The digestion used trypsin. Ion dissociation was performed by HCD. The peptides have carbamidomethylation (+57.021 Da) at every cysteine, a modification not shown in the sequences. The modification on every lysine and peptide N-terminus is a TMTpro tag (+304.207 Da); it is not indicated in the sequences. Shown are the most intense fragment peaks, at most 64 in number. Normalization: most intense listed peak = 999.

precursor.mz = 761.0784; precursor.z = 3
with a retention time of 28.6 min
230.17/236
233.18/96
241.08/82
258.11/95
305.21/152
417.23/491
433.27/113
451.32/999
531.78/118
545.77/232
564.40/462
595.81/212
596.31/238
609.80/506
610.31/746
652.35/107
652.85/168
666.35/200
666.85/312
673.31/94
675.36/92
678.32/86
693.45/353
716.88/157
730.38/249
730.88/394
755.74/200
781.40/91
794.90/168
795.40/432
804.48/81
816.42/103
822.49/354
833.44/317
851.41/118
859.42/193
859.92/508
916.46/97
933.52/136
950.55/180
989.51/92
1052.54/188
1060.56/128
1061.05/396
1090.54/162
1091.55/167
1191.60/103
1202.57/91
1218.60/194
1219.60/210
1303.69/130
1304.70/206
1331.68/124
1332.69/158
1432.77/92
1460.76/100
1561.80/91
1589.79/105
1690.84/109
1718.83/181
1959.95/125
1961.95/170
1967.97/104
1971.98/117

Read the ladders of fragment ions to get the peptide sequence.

The precursor ion (m/z 761.0784, charge 3+) has a neutral mass of 2280.213 Da.

The y series is read from the C-terminus and starts from water plus a proton (19.018):
y1 451.32: +432.30 = K(+304.21)
y2 564.40: +113.08 = L/I
y3 693.45: +129.05 = E
y4 822.49: +129.04 = E
y5 950.55: +128.06 = Q
MH+ exceeds the last y ion by 1330.67, corresponding to residues left unassigned

Reading the b ions from the N-terminus, with a proton (1.007) as the start:
b1 433.27: +432.26 = Q with the terminal +304.21
b? 833.44: +400.17 = residues left unassigned
b? 1090.54: +257.10 = a gap that may be A + W, or C(+57.02) + P, or E + Q (this step gives no order)
b? 1218.60: +128.06 = Q
b? 1331.68: +113.08 = L/I

Reading, N- to C-terminus: Q[gap 400.17][gap 257.10]QLQEELK (unresolved stretches are given as masses). Leu and Ile weigh the same, so both are written L.

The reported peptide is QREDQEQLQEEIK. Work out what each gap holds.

Gap 400.17 -> RED (400.171)
Gap 257.10 -> QE (257.101)
Calculated mass 2280.221 Da; observed 2280.213 Da.

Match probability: 99%
Annotated peaks:
- 258.11: internal-QE
- 305.21: intact tag
- 417.23: b4²⁺
- 433.27: b1
- 451.32: y1
- 545.77: b6²⁺
- 564.40: y2
- 609.80: b7²⁺
- 610.31: b7²⁺ 13C
- 666.35: b8²⁺
- 666.85: b8²⁺ 13C
- 693.45: y3
- 730.38: b9²⁺
- 730.88: b9²⁺ 13C
- 794.90: b10²⁺
- 804.48: y4-H2O
- 816.42: b4-NH3
- 822.49: y4
- 833.44: b4
- 859.42: b11²⁺
- 933.52: y5-NH3
- 950.55: y5
- 1090.54: b6
- 1091.55: b6 13C
- 1218.60: b7
- 1219.60: b7 13C
- 1303.69: y8-NH3
- 1304.70: y8-NH3 13C
- 1331.68: b8
- 1332.69: b8 13C